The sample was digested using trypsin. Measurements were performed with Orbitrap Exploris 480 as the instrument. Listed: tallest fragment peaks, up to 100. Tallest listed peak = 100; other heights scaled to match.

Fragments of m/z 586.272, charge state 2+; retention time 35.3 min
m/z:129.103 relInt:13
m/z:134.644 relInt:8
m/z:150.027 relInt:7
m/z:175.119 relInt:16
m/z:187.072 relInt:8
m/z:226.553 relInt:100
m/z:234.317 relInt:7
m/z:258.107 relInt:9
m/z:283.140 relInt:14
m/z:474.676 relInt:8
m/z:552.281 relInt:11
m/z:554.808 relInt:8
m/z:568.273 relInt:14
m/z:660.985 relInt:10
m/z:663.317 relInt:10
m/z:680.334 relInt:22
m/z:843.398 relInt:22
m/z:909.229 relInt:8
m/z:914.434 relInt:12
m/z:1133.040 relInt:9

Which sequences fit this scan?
{"EGAAYQFTER": "99%"}

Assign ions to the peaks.
175.119 → y1
187.072 → b2
258.107 → b3
552.281 → y4
680.334 → y5
843.398 → y6
914.434 → y7

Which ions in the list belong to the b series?
b2 and b3.

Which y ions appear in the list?
y1, y4, y5, y6 and y7.

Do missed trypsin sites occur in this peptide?
No missed sites.